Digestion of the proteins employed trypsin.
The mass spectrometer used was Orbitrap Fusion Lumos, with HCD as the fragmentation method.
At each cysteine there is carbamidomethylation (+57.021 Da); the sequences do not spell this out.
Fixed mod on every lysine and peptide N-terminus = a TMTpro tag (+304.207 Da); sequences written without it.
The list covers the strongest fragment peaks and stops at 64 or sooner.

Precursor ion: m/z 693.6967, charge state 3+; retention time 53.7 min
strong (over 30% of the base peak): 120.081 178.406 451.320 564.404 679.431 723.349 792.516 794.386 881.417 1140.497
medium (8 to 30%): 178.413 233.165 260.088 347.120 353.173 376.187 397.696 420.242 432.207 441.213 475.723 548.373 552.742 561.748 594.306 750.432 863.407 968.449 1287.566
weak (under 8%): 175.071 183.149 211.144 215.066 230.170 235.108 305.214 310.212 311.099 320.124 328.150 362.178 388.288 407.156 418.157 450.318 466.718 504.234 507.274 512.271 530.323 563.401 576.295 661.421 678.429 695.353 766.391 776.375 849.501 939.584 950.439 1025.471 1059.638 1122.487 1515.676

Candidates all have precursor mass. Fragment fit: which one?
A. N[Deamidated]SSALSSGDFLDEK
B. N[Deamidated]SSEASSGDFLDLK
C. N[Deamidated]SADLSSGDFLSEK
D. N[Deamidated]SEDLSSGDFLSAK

B fits best.

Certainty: 99%
Labelled peaks:
120.081: Imm-F
175.071: SS internal
260.088: SGD internal
305.214: whole tag
320.124: GDF internal
347.120: SSGD internal
376.187: DFL internal
407.156: SGDF internal
420.242: b1
451.320: y1
507.274: b2
564.404: y2
576.295: b3-H2O
594.306: b3
661.421: y3-H2O
679.431: y3
695.353: a4
723.349: b4
766.391: a5
776.375: b5-H2O
792.516: y4
794.386: b5
863.407: b6-H2O
881.417: b6
939.584: y5
950.439: b7-H2O
968.449: b7
1025.471: b8
1122.487: b9-H2O
1140.497: b9
1287.566: b10
1515.676: b12